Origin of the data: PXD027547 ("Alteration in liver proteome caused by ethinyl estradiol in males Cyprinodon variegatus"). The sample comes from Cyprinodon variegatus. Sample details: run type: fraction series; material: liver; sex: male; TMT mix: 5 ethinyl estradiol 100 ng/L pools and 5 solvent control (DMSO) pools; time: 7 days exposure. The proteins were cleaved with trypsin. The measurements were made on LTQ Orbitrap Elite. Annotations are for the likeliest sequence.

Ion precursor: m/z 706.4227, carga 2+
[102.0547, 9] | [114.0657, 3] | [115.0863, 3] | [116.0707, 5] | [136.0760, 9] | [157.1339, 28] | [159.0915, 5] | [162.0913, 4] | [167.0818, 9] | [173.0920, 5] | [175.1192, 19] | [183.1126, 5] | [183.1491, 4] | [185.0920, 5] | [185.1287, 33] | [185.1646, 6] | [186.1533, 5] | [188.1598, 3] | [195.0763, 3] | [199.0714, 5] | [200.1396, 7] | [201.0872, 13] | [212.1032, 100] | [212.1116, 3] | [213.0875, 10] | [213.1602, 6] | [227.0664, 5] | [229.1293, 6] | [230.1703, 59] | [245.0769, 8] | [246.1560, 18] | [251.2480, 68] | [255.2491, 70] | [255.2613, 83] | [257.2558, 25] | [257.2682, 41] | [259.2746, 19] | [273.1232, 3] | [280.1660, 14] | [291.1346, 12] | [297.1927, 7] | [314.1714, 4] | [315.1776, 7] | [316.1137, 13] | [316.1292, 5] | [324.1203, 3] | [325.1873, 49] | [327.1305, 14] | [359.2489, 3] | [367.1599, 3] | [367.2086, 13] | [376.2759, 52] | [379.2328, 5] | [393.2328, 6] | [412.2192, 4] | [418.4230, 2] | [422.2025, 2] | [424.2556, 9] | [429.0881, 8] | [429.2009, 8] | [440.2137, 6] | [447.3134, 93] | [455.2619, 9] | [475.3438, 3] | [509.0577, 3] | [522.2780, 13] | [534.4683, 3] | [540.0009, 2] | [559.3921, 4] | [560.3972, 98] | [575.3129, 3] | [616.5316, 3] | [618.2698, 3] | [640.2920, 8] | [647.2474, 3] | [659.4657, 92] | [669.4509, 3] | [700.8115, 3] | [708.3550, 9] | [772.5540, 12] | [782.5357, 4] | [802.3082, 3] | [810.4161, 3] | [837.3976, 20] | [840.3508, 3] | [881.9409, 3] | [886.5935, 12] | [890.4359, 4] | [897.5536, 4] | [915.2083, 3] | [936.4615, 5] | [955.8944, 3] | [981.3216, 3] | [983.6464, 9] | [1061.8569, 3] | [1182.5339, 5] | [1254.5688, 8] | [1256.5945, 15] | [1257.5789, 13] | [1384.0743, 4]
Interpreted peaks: 102.0547 -> E immonium, 157.1339 -> a2, 185.1287 -> b2, 230.1703 -> tag ion, 314.1714 -> b3, 316.1137 -> internal AED, 325.1873 -> internal PNI, 327.1305 -> internal DPN, 359.2489 -> y1-NH3, 376.2759 -> y1, 424.2556 -> internal PNIV, 429.2009 -> b4, 440.2137 -> internal DPNI, 447.3134 -> y2, 560.3972 -> y3, 640.2920 -> b6, 659.4657 -> y4, 772.5540 -> y5, 886.5935 -> y6, 983.6464 -> y7
Suggested sequence: LAEDPNIVIAK[TMT6plex] (99%)
Modified residues: a TMT 6/10/11-plex tag on K11 | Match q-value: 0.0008 | Order not shown by the fragments: L1-A2